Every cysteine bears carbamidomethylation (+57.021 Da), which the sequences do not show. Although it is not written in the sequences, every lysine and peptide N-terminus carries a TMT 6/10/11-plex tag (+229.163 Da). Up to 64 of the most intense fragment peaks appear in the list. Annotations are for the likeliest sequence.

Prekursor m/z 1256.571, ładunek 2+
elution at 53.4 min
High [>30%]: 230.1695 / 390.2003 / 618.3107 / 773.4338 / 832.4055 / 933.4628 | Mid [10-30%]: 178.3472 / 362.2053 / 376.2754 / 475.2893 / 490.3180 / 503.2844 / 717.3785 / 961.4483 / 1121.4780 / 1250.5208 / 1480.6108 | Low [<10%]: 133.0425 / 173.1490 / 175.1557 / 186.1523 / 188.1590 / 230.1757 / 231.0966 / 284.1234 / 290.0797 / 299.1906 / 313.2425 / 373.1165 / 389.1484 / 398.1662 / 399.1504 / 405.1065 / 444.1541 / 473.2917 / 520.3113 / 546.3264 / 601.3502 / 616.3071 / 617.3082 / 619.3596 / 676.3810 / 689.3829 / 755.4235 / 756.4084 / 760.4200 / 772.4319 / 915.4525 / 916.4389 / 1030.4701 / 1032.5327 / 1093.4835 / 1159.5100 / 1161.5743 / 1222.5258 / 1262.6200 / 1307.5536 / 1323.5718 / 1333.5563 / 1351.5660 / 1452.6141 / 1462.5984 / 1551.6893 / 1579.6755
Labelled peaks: y1 +K = 376.2754, y2 +N = 490.3180, y3 +E = 619.3596, y4 +G = 676.3810, y5 +P = 773.4338, y6 +C = 933.4628, y7 +V = 1032.5327, y8 +E = 1161.5743, y9 +T = 1262.6200, y11 +CE = 1551.6893, b1 +C = 390.2003, b2 +L = 503.2844, b3 +D = 618.3107, b4 +V = 717.3785, b5 +D = 832.4055, b6 +E = 961.4483, b7 +C = 1121.4780, b8 +E = 1250.5208, b9 +T = 1351.5660, b10 +E = 1480.6108, b11 +V = 1579.6755, y2-NH3 = 473.2917, y3-H2O = 601.3502, y5-H2O = 755.4235, y5-NH3 = 756.4084, y6-H2O = 915.4525, y6-NH3 = 916.4389, b9-H2O = 1333.5563, b10-H2O = 1462.5984, a1 = 362.2053, a2 = 475.2893, a4 = 689.3829, a7 = 1093.4835, a8 = 1222.5258, a9 = 1323.5718, a10 = 1452.6141, internal ET = 231.0966, internal PGE = 284.1234, internal EC = 290.0797, internal EVC = 389.1484, internal PGEN = 398.1662, internal DEC = 405.1065, internal CPGE = 444.1541, C(cam) immonium = 133.0425, tag ion = 230.1695
Rank 1: CLDVDECETEVCPGENK - 99%
Calculated monoisotopic mass: 2511.1333 Da; Share of listed intensity explained: 89%; Backbone bonds with an ion: 16 of 16; Protein: Protein disulfide isomerase CRELD1 (CRELD1, Q96HD1); Position in protein: 303-319; Protein's organism: Homo sapiens; Precursor neutral mass: 2511.127 Da; Order not shown by the fragments: none

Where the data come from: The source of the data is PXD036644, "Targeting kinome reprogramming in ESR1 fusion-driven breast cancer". Species in the dataset: Homo sapiens and Mus musculus. The protease here was trypsin. Fragmentation: HCD; instrument: LTQ Orbitrap.